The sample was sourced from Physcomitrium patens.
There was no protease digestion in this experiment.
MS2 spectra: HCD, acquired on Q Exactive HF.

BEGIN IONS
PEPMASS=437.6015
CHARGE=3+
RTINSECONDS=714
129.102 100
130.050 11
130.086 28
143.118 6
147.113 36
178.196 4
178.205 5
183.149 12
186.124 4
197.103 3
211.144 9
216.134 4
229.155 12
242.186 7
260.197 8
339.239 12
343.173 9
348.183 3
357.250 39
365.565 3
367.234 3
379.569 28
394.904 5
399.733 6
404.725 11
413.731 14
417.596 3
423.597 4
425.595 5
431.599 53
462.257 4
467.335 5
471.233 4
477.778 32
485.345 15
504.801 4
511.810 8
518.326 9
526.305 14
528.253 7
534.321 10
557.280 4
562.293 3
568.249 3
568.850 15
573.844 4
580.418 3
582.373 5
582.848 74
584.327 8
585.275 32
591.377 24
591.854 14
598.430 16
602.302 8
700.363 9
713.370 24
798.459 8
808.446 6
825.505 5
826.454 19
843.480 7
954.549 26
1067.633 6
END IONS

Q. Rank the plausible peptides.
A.
#1 (+42.01)-SGRQGGKLKPLK | firm

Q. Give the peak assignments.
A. 147.113 y1; 260.197 y2; 357.250 y3; 485.345 y4; 598.430 y5; 591.377 y11++; 130.050 b1; 343.173 b3; 471.233 b4; 528.253 b5; 585.275 b6; 713.370 b7; 826.454 b8; 413.731 b8++; 954.549 b9; 477.778 b9++; 526.305 b10++; 582.848 b11++; 129.102 y1-H2O; 130.086 y1-NH3; 242.186 y2-H2O; 339.239 y3-H2O; 467.335 y4-H2O; 568.249 b6-NH3; 348.183 b7-H2O++; 808.446 b8-H2O; 404.725 b8-H2O++; 573.844 b11-H2O++; 557.280 a6; 798.459 a8; 431.599 precursor-H2O+++; 183.149 internal-PL-CO; 186.124 internal-GK; 211.144 internal-PL

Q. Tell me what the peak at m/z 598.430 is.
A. It is y5 at m/z 598.430: the last 5 residues (LKPLK), charge 1+.

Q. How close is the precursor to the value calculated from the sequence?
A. Calculated m/z: 437.6016; error: -0.3 ppm.

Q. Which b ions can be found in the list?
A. b1, b3, b4, b5, b6, b7, b8, b9, b10 and b11.